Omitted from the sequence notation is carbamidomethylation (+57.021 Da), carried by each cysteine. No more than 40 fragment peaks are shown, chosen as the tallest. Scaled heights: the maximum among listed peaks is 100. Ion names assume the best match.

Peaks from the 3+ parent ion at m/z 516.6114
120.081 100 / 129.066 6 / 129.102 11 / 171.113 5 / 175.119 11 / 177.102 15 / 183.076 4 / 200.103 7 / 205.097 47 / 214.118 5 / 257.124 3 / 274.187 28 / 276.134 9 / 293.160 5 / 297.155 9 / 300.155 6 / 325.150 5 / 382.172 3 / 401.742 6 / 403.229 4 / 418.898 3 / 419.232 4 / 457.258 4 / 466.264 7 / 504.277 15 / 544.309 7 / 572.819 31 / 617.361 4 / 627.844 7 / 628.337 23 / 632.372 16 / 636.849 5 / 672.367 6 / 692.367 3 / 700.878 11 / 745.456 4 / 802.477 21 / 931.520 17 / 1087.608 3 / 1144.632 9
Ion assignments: 120.081: Imm-F, 129.066: int(GA), 171.113: int(GL), 175.119: y1, 177.102: a2, 200.103: int(AQ), 205.097: b2, 214.118: int(GGV), 257.124: int(GAQ), 274.187: y2, 276.134: b3, 300.155: int(EGL), 401.742: y7^2, 403.229: y3, 457.258: y8-H2O^2, 466.264: y8^2, 504.277: y4, 544.309: y10^2, 572.819: y11^2, 627.844: y12-H2O^2, 628.337: y12-NH3^2, 632.372: y5, 636.849: y12^2, 672.367: y13^2, 692.367: y14-NH3^2, 700.878: y14^2, 745.456: y6, 802.477: y7, 931.520: y8, 1087.608: y10, 1144.632: y11
Candidate: FGAQGGVEGLKTEVR
Match probability: 99%
Other possibilities: none close
Molecular formula: C67H110N20O22
Calculated monoisotopic mass: 1546.8104 Da
Precursor error: +1.3 ppm
Intensity explained: 90%
Organism: Aliivibrio salmonicida
Precursor neutral mass: 1546.812 Da
Stretches of unproven order: G6-V7

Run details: The sample was taken from Aliivibrio salmonicida LFI1238. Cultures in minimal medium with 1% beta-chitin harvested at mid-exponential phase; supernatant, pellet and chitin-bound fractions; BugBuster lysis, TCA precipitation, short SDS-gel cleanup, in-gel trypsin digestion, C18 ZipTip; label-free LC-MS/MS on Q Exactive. The sample: strain: LFI1238; medium: minimal medium with 1% beta-chitin as sole carbon source; time: mid-exponential phase. The peptides come from proteins digested with trypsin. For these measurements the instrument was Q Exactive and fragmentation was done by HCD.